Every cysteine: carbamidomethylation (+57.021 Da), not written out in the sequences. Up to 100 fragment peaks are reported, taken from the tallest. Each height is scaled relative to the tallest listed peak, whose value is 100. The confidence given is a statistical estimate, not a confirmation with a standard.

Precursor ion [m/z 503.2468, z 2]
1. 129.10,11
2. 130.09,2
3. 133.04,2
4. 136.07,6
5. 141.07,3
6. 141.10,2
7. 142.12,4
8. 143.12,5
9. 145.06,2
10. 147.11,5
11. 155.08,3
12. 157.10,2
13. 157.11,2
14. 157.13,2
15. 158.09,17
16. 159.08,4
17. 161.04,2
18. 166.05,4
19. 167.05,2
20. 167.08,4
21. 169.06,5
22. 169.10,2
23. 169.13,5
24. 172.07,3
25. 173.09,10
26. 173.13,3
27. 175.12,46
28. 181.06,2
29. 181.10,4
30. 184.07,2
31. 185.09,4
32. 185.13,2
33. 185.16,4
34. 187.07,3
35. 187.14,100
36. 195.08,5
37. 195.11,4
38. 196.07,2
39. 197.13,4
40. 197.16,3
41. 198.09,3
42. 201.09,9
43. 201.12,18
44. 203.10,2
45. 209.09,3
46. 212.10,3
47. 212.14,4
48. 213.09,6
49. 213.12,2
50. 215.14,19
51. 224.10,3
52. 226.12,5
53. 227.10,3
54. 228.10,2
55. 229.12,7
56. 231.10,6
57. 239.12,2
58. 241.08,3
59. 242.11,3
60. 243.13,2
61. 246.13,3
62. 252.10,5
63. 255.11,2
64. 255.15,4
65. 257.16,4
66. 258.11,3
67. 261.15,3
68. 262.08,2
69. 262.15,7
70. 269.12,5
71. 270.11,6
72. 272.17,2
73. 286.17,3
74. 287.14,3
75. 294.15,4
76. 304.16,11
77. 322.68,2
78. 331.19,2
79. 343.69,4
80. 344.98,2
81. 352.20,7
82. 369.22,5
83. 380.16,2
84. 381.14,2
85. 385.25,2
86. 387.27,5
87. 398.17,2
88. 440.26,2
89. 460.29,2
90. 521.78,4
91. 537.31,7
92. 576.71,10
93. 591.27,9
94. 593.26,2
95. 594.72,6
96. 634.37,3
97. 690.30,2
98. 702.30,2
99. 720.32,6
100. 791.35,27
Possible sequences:
#1 TLAEGTEER 95%
Mods: none
Molecular formula: C40H68N12O18
Calculated mass: 1004.4775 Da
Source protein: Peptidyl-prolyl cis-trans isomerase (MGAL_10B022338, A0A8B6C6Z2)
Location: 61-69
Neutral mass: 1004.479 Da
Order not fixed by the main ion series: T1-L2, G5-E7
What each peak is:
GT-H2O internal 141.07
y1-H2O 157.11
LA-CO internal 157.13
y1-NH3 158.09
GT internal 159.08
EG-H2O internal 169.06
AE-CO internal 173.09
y1 175.12
LA internal 185.13
EG internal 187.07
a2 187.14
b2-H2O 197.13
AE internal 201.09
TE-CO internal 203.10
TE-H2O internal 213.09
b2 215.14
TE internal 231.10
AEG internal 258.11
b3 286.17
y2-NH3 287.14
y2 304.16
y5 591.27
y6-H2O 702.30
y6 720.32
y7 791.35

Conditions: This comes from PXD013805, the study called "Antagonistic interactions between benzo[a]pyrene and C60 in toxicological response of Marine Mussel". Organism of origin: Mytilus galloprovincialis. Digestive gland homogenised in RIPA buffer; 100 µg protein digested by FASP with trypsin, STAGE-tip cleanup; nano RSLC separation, positive ESI on Orbitrap Velos Pro, data-dependent top-10 CID, label-free. The sample was digested using trypsin. These spectra were measured on LTQ Orbitrap Velos.